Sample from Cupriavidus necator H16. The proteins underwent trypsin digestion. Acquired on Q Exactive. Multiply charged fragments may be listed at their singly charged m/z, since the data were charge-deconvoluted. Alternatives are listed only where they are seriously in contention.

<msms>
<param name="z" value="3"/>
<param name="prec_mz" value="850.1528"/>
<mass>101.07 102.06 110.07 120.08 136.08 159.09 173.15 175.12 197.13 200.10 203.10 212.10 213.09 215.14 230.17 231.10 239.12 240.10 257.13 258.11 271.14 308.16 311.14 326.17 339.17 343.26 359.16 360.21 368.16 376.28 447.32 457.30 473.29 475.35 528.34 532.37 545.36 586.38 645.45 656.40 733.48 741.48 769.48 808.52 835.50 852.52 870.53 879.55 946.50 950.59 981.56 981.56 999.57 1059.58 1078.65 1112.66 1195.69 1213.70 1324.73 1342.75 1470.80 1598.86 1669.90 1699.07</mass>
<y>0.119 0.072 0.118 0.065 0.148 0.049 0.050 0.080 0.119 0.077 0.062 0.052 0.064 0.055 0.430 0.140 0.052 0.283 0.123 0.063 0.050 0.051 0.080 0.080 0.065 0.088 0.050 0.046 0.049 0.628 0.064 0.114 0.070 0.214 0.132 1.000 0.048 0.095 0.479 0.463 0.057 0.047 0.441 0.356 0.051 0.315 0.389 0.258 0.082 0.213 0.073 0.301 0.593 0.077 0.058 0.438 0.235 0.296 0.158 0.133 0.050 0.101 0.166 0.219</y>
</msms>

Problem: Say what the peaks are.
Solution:
376.28  y1 +K[TMT6plex]
475.35  y2 +V
532.37  y3 +G
645.45  y4 +I
808.52  y5 +Y
879.55  y6 +A
950.59  y7 +A
1078.65  y8 +Q
343.26  b1 +[TMT6plex]-L
457.30  b2 +N
528.34  b3 +A
656.40  b4 +Q
769.48  b5 +L
870.53  b6 +T
999.57  b7 +E
1112.66  b8 +L
1213.70  b9 +T
1342.75  b10 +E
1470.80  b11 +Q
1598.86  b12 +Q
1669.90  b13 +A
852.52  b6-18
981.56  b7-18
1195.69  b9-18
1324.73  b10-18
741.48  a5
197.13  LT-18 internal
200.10  AQ internal
203.10  TE-28 internal
213.09  TE-18 internal
215.14  LT internal
231.10  TE internal
240.10  EQ-18 internal
257.13  QQ internal
258.11  EQ internal
271.14  QAA internal
359.16  TEQ internal
101.07  Q immonium
102.06  E immonium
136.08  Y immonium
230.17  intact tag

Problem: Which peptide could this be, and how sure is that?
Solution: {"[TMT6plex]-LNAQLTELTEQQAAYIGVK[TMT6plex]": "near certain, 99%"}

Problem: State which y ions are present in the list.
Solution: y1, y2, y3, y4, y5, y6, y7 and y8.